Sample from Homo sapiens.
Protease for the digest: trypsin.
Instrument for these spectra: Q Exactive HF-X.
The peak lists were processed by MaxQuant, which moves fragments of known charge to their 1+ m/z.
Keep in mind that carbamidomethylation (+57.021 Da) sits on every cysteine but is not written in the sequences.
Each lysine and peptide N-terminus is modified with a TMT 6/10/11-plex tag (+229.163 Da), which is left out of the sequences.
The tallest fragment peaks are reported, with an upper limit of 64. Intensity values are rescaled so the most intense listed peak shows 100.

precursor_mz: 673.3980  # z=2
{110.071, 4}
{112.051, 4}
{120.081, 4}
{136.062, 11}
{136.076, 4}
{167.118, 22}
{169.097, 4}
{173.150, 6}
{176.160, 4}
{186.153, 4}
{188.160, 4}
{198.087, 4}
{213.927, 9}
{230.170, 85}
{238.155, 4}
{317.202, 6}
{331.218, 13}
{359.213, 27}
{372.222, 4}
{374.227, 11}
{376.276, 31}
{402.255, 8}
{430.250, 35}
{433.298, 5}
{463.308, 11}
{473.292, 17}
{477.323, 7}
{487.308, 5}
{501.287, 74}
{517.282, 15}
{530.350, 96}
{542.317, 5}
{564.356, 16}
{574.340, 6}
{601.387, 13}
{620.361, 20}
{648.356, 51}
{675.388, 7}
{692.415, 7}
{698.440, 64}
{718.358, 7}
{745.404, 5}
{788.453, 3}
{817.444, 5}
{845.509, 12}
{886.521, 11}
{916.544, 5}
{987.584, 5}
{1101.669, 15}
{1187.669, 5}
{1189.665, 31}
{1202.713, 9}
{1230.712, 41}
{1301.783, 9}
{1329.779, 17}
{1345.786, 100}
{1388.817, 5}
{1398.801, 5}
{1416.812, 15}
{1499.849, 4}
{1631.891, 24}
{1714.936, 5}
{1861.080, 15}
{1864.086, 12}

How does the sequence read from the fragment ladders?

Precursor (2+) at m/z 673.3980: neutral mass 1344.781 Da.

y series, C-terminal end first, starting from the mass of water plus a proton (19.018):
y1 376.276: +357.258 = K(+229.16)
y2 433.298: +57.022 = G
y3 530.350: +97.052 = P
y4 601.387: +71.037 = A
y5 698.440: +97.053 = P
y6 845.509: +147.069 = F
y7 916.544: +71.035 = A
y8 987.584: +71.040 = A
Intact peptide (MH+) less the final y ion: 358.20 = E with the terminal +229.16

Start at 1.007 (a proton) and follow the b series from the N-terminus:
b1 359.213: +358.206 = E with the terminal +229.16
b2 430.250: +71.037 = A
b3 501.287: +71.037 = A
b4 648.356: +147.069 = F
b5 745.404: +97.048 = P

Match = EAAFPAPGK, mass (calc.) = 1344.781 Da.

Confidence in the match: secure
Fragment ions:
ion	m/z
y1	376.28
y2	433.30
y3	530.35
y4	601.39
y5	698.44
y6	845.51
y7	916.54
y8	987.58
b1	359.21
b2	430.25
b3	501.29
b4	648.36
b5	745.40
a1	331.22
a2	402.26
a3	473.29
a4	620.36
precursor	1345.79
internal-PA	169.10
imm F	120.08
cleaved tag	230.17